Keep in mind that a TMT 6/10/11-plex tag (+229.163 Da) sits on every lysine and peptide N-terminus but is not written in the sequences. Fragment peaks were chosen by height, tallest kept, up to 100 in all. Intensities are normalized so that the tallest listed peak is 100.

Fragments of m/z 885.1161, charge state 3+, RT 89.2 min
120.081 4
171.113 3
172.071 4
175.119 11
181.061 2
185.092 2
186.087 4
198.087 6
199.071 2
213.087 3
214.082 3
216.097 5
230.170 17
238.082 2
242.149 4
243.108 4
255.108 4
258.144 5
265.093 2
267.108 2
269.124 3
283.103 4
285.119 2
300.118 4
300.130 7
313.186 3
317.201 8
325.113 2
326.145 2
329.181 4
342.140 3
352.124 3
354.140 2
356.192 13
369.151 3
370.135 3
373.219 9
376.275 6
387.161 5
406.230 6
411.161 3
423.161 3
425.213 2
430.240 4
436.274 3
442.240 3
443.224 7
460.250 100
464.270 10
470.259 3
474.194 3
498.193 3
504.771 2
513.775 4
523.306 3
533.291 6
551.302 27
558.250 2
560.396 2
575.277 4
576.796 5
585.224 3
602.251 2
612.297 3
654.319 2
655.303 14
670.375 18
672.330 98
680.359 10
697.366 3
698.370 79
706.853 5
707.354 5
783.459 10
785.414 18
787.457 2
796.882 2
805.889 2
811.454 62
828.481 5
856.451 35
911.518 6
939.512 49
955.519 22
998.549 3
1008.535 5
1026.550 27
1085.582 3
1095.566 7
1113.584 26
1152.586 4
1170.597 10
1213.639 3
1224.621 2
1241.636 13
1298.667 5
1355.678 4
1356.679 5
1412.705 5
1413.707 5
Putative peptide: SFSFIQSSGANGQSAVAIPDSPTR, probability 0.98
Modified residues: only the fixed ones | Elemental formula: C112[13C]4H182N31[15N]O39 | Error: -3.1 ppm | Matched intensity: 88% | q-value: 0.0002
Ion assignments: 120.081 [imm. F], 171.113 [internal AV], 172.071 [internal NG], 175.119 [y1], 185.092 [internal SP], 186.087 [internal AN], 198.087 [internal QS-H2O], 213.087 [internal PD], 216.097 [internal QS], 230.170 [tag ion], 242.149 [internal IQ], 243.108 [internal GAN], 258.144 [internal SAV], 300.118 [internal PDS], 300.130 [internal NGQ], 317.201 [b1], 329.181 [internal IQS], 356.192 [y3-NH3], 373.219 [y3], 387.161 [internal NGQS], 436.274 [a2], 442.240 [y4-H2O], 443.224 [y4-NH3], 460.250 [y4], 464.270 [b2], 523.306 [a3], 533.291 [b3-H2O], 551.302 [b3], 558.250 [y5-NH3], 575.277 [y5], 654.319 [y6-H2O], 655.303 [y6-NH3], 670.375 [a4], 672.330 [y6], 680.359 [b4-H2O], 698.370 [b4], 706.853 [y14²⁺], 707.354 [y14²⁺ M+1], 783.459 [a5], 785.414 [y7], 805.889 [y17-NH3²⁺], 811.454 [b5], 856.451 [y8], 911.518 [a6], 939.512 [b6], 955.519 [y9], 998.549 [a7], 1008.535 [b7-H2O], 1026.550 [b7], 1085.582 [a8], 1095.566 [b8-H2O], 1113.584 [b8], 1152.586 [b9-H2O], 1170.597 [b9], 1213.639 [a10], 1241.636 [b10], 1298.667 [y13], 1355.678 [b11], 1356.679 [b11 M+1], 1412.705 [b12], 1413.707 [b12 M+1]

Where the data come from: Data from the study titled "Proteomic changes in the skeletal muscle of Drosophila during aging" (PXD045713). Sample from Drosophila melanogaster. The sample: run type: fraction series; strain: w1118; material: thorax (skeletal muscle), male; mixed conditions: age 1 week and 8 weeks; fraction: 1. Protease used: trypsin. Spectra were recorded on Orbitrap Fusion using HCD fragmentation.